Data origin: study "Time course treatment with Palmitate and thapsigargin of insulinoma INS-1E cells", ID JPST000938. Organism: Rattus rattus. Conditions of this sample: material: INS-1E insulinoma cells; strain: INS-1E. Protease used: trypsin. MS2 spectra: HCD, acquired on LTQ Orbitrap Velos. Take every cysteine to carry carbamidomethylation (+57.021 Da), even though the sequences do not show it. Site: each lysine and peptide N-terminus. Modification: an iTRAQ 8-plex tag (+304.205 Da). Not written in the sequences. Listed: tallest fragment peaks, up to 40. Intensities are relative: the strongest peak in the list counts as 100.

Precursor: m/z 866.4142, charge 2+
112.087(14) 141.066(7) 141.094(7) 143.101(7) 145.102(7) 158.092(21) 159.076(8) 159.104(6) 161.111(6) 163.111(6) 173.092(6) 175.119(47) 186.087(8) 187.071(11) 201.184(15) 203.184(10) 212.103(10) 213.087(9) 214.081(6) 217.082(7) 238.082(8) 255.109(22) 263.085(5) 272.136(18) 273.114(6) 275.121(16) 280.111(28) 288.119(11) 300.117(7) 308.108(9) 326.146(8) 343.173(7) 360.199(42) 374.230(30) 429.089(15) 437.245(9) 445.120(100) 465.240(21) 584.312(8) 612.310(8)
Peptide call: CFLGSSETADANR 90%
Modifications: only the fixed ones; Calculated monoisotopic mass: 1730.8201 Da; Mass error: -3.6 ppm; Matched intensity: 34%; Backbone bonds with an ion: 4 of 12; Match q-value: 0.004; Precursor neutral mass: 1730.814 Da
Fragment annotation:
112.087(14)[Imm-R-NH3] 141.066(7)[?] 141.094(7)[?] 143.101(7)[?] 145.102(7)[?] 158.092(21)[y1-NH3] 159.076(8)[?] 159.104(6)[?] 161.111(6)[?] 163.111(6)[?] 173.092(6)[?] 175.119(47)[y1] 186.087(8)[?] 187.071(11)[?] 201.184(15)[?] 203.184(10)[?] 212.103(10)[?] 213.087(9)[?] 214.081(6)[?] 217.082(7)[?] 238.082(8)[?] 255.109(22)[?] 263.085(5)[?] 272.136(18)[y2-NH3] 273.114(6)[?] 275.121(16)[?] 280.111(28)[?] 288.119(11)[internal TAD] 300.117(7)[?] 308.108(9)[?] 326.146(8)[?] 343.173(7)[y3-NH3] 360.199(42)[y3] 374.230(30)[?] 429.089(15)[?] 437.245(9)[a1] 445.120(100)[?] 465.240(21)[b1] 584.312(8)[a2] 612.310(8)[b2]